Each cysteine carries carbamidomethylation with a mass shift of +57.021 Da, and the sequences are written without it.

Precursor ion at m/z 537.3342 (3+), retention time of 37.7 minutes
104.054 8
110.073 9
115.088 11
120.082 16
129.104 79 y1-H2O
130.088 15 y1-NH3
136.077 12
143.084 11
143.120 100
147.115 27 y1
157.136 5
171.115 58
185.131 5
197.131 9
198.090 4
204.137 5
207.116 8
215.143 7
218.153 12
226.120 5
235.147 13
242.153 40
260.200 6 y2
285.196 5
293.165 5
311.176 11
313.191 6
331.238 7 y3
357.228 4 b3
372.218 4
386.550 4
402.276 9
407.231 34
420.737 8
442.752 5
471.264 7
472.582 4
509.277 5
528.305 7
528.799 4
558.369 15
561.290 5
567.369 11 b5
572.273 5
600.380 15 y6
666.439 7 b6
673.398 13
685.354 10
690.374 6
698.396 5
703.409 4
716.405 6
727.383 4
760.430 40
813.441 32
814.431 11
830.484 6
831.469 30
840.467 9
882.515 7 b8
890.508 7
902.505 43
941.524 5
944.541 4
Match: SRIPIVSEKPATALK, probability 90%
Modifications: none
Elemental formula: C72H128N20O21
Theoretical neutral mass: 1608.9563 Da
Mass error: +15.2 ppm
Cleavages seen: 8 of 14
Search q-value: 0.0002
Source protein: ABC transporter ATP-binding protein (RAK27_02470, A0AAW9K5C0)
Position in protein: 317-331
Organism: Carnobacterium maltaromaticum
Neutral mass: 1608.981 Da
Order taken from the database: S1-I3, P4-I5, S7-E8, P10-T12
Probably mixed in: GIAASDGVAIAK (2+), giving b2 (171.115) | y2 (218.153) | b3 (242.153) | b4 (313.191) | y4 (402.276) | y6 (558.369) | b7 (572.273) | y7 (673.398) | y8 (760.430) | y9 (831.469) | y10 (902.505)

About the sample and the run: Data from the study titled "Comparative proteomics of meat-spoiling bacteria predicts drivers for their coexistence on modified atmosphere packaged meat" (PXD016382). The protease here was trypsin. Fragmentation was carried out by HCD, with Q Exactive HF-X as the instrument.